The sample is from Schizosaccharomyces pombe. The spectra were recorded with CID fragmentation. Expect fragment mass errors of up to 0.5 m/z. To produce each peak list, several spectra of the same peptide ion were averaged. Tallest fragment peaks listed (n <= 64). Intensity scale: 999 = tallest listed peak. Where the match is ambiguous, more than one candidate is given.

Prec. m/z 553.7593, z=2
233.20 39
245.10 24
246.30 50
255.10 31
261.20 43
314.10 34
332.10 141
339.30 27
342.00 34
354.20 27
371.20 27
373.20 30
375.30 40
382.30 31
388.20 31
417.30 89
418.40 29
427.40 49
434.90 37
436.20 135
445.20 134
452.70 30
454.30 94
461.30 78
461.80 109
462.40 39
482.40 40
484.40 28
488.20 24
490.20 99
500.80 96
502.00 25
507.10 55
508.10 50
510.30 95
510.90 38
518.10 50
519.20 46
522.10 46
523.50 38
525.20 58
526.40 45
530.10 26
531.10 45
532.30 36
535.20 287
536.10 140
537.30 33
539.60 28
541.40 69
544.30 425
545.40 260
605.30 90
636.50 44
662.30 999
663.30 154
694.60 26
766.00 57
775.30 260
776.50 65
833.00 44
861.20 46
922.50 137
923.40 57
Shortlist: {"SPFLGDDEAR": "99%"}
Monoisotopic mass: 1105.5040 Da | Share of listed intensity explained: 51% | Cleavages seen: 7 of 9 | Protein match: Putative ATP-dependent RNA helicase ucp12 (ucp12, O94536) | Protein positions: 1061-1070 | Organism: Schizosaccharomyces pombe | Order not fixed by the main ion series: E8-R10
Annotated peaks: 314.10 b3-H2O | 332.10 b3 | 375.30 y3 | 417.30 a4 | 445.20 b4 | 461.80 y8++ | 490.20 y4 | 510.30 y9++ | 544.30 parent-H2O++ | 605.30 y5 | 662.30 y6 | 663.30 y6 isotope | 775.30 y7 | 922.50 y8 | 923.40 y8 isotope